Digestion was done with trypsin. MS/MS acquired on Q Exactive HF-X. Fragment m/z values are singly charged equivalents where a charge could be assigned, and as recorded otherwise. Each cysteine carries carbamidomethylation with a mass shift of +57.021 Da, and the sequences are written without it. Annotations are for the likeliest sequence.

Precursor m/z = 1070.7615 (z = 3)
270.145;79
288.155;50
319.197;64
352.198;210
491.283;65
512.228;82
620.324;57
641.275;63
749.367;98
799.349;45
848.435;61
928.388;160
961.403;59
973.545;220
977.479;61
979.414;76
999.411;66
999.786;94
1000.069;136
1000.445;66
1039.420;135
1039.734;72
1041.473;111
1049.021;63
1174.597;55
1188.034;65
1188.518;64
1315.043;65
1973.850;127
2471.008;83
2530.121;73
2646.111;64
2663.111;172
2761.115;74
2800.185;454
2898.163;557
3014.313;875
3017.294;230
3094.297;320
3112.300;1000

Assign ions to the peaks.
y3 319.197; y5 491.283; y6 620.324; y7 749.367; y8 848.435; y9 977.479; b3 352.198; b4 512.228; b5 641.275; b7 799.349; b8 928.388; b9 1041.473; y11-H3PO4 1174.597; y24-H3PO4 2761.115; y25-H3PO4 2898.163

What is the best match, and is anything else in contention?
TLHCEGTEINS(ph)DDEQES(ph)KEVEETATAK
Assignment confidence: 0.99
Alternatives: none close

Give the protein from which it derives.
Condensin complex subunit 3 (NCAPG, Q9BPX3), residues 664 to 690.

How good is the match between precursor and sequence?
From the calculated m/z, 1070.7617, an error of -0.2 ppm follows.

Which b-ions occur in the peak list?
b3, b4, b5, b7, b8 and b9.